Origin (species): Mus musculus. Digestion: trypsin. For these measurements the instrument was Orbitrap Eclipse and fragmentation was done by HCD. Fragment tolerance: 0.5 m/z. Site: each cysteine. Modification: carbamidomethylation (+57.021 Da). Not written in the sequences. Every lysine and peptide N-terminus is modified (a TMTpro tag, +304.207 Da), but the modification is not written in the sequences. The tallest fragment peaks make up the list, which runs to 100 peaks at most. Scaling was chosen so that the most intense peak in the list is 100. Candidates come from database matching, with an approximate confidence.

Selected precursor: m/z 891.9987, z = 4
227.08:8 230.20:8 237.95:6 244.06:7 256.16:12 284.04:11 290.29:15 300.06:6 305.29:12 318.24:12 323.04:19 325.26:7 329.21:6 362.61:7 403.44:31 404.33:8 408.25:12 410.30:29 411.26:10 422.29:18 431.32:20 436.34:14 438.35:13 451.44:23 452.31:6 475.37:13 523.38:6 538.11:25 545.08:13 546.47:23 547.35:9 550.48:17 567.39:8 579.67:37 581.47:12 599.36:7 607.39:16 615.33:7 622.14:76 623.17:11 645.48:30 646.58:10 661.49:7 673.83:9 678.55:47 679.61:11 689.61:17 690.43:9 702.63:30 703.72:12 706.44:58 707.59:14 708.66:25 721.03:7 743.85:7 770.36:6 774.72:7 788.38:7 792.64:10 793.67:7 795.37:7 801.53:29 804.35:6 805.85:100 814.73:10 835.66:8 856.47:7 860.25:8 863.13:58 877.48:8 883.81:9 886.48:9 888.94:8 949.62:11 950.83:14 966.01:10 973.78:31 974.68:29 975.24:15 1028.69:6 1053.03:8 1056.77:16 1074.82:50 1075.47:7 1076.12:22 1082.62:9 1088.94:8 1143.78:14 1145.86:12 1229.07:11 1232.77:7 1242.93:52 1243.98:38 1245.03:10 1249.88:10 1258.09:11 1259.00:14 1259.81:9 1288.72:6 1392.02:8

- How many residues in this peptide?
  It has 30 residues.

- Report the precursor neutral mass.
  The expression (m/z − 1.00728) × 4 evaluates to 3563.966 Da.

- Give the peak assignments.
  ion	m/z
b1	362.61
y5++	403.44
y1	451.44
y1 isotope	452.31
b2	475.37
y7++	545.08
b3	546.47
b3 isotope	547.35
y3	579.67
y9++	622.14
b4	645.48
b4 isotope	646.58
b5	702.63
b5 isotope	703.72
y4	708.66
b6	801.53
y5	805.85
b8	973.78
b9-H2O	1056.77
b9	1074.82
b19-H2O++	1075.47
y7	1088.94
y8	1145.86
b11	1229.07
y9	1242.93
y9 isotope	1243.98
b12	1392.02

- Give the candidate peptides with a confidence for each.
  {"GLAVGVGDTPGYLLPPQLNGVPGPWPEGAK": "almost certain"}

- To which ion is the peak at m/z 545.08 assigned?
  The ion at m/z 545.08 is y7++, corresponding to the last 7 residues (PWPEGAK), charge 2+.

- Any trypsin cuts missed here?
  No.